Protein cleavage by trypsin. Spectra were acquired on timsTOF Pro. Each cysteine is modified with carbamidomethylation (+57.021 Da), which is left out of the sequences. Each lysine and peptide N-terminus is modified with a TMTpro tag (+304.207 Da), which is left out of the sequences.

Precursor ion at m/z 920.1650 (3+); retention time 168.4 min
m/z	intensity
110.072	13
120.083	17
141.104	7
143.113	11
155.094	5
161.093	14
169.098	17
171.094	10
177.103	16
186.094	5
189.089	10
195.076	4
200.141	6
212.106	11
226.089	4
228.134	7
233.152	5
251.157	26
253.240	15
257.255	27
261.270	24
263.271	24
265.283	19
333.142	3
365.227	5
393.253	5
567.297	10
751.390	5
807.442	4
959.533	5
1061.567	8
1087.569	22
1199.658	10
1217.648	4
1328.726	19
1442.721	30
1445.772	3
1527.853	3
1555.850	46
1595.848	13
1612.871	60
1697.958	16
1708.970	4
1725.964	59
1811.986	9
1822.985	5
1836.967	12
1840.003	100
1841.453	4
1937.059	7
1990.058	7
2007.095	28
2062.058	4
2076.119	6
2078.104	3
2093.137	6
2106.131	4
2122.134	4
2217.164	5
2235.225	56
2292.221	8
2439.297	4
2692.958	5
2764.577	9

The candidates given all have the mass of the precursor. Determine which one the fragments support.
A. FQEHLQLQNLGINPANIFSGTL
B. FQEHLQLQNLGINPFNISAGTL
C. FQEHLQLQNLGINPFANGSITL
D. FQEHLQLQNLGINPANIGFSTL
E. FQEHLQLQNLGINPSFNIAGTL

Final answer: D, FQEHLQLQNLGINPANIGFSTL.

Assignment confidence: 0.99
Interpreted peaks: 233.152: y2; 751.390: y7; 959.533: b5; 1087.569: b6; 1328.726: b8; 1555.850: b10; 1612.871: b11; 1725.964: b12; 1840.003: b13; 1937.059: b14; 2122.134: b16; 1061.567: b16²⁺; 2235.225: b17; 2292.221: b18; 2439.297: b19; 1595.848: b11-NH3; 1822.985: b13-NH3; 1990.058: b15-H2O; 1527.853: a10; 1697.958: a12; 169.098: int(PA); 200.141: int(NL-CO); 228.134: int(NL); 110.072: immonium H; 120.083: immonium F